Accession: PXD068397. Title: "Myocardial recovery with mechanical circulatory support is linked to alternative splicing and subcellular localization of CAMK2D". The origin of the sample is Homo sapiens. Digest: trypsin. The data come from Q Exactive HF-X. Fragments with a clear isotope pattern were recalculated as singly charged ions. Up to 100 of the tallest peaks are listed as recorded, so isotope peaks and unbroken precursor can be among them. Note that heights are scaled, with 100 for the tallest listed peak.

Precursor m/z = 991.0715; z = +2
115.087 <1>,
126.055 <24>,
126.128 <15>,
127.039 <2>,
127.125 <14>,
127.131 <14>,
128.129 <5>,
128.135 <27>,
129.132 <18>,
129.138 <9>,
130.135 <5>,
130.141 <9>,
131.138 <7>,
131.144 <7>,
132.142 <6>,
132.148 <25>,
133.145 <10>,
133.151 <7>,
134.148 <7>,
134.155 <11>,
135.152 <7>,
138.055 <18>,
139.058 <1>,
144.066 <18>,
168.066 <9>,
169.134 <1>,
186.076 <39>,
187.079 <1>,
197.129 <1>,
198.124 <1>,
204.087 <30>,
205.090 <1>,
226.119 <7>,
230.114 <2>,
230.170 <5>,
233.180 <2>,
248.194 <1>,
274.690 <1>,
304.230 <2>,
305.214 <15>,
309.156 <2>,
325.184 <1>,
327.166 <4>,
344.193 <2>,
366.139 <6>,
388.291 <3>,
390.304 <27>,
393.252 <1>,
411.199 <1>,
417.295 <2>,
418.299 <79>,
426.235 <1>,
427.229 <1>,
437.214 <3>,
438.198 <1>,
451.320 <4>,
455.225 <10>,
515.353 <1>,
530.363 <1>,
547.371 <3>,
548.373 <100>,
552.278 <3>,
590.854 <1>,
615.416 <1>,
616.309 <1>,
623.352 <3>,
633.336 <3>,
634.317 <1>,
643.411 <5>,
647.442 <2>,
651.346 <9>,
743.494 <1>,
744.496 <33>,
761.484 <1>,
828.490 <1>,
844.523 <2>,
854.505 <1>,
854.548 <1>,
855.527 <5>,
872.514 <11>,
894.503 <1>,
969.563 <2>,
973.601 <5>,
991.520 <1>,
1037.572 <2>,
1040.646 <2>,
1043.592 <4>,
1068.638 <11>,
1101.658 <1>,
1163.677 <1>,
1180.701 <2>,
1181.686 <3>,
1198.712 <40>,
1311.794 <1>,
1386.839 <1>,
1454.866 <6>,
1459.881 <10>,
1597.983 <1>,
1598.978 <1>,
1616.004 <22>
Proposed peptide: (+304.21)-IPQT(+365.13)QPVPK(+304.21) [90%]
Formula: C76[13C]14H151N15[15N]4O29; Precursor error: +0.4 ppm; Matched intensity: 88%; Bonds covered: 6 of 8; Taxon: Homo sapiens
Explained peaks: reporter 126.128 | reporter 127.125 | reporter 127.131 | reporter 128.129 | reporter 128.135 | reporter 129.132 | reporter 129.138 | reporter 130.135 | reporter 130.141 | reporter 131.138 | reporter 131.144 | reporter 132.142 | reporter 132.148 | reporter 133.145 | reporter 133.151 | reporter 134.148 | reporter 134.155 | reporter 135.152 | oxonium HexNAc fragment 138.055 | oxonium HexNAc fragment iso1 139.058 | oxonium HexNAc fragment 144.066 | oxonium HexNAc-2H2O 168.066 | internal PV-CO 169.134 | oxonium HexNAc-H2O 186.076 | oxonium HexNAc-H2O iso1 187.079 | internal PV 197.129 | internal PQ-CO 198.124 | oxonium HexNAc 204.087 | oxonium HexNAc iso1 205.090 | internal PQ 226.119 | internal QT 230.114 | intact tag 305.214 | internal PQT-H2O 309.156 | internal PQT 327.166 | oxonium HexHexNAc 366.139 | a1 390.304 | b1 418.299 | internal TQPV 426.235 | y1 451.320 | internal PQTQ 455.225 | y2-H2O 530.363 | y2 548.373 | internal PQTQP 552.278 | a3 615.416 | b3 643.411 | y3 647.442 | internal PQTQPV 651.346 | y4 744.496 | a5 844.523 | b5-H2O 854.505 | y5-NH3 855.527 | b5 872.514 | b6 969.563 | y6 973.601 | a7 1040.646 | b7 1068.638 | y8-H2O 1180.701 | y8-NH3 1181.686 | y8 1198.712 | Y0 1616.004